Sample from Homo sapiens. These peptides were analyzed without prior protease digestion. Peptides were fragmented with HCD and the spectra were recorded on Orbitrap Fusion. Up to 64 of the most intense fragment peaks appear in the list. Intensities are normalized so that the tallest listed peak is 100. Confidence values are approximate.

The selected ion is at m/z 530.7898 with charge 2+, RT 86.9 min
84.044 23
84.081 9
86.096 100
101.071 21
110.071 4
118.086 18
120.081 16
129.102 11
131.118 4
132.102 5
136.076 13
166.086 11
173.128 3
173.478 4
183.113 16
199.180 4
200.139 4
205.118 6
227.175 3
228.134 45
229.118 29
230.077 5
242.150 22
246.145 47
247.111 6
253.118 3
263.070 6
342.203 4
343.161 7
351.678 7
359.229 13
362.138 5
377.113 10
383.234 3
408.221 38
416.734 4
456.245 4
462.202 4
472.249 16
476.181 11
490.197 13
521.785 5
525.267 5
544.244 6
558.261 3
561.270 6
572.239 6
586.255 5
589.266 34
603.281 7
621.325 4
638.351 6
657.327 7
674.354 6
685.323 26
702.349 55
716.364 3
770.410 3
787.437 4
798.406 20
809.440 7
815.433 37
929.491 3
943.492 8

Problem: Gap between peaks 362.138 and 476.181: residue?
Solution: Observed difference: 114.043. Matching residue: asparagine (N). Residue mass: 114.043.

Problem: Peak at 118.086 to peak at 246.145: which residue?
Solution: Delta = 128.059; match: glutamine (Q) (residue mass 128.059).

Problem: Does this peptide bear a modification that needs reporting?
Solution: Yes, record oxidation on M2.

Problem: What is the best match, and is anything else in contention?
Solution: VM[Oxidation]DNLLIQV - confident, 99%

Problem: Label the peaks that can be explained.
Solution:
immonium Q-NH3 84.044
immonium L/I 86.096
immonium Q 101.071
y1 118.086
b2-CH4SO 183.113
int LL-CO 199.180
int LL 227.175
y2-H2O 228.134
y2-NH3 229.118
int DN 230.077
int IQ 242.150
y2 246.145
b2 247.111
int M[Oxidation]D 263.070
y3-NH3 342.203
int DNL 343.161
y3 359.229
b3 362.138
int M[Oxidation]DN 377.113
int DNLL 456.245
b4 476.181
int M[Oxidation]DNL 490.197
precursor-H2O²⁺ 521.785
b5-CH4SO 525.267
a5 561.270
b5-NH3 572.239
b5 589.266
b6-CH4SO 638.351
a6 674.354
b6-NH3 685.323
b6 702.349
a7 787.437
b7-NH3 798.406
b7 815.433
b8 943.492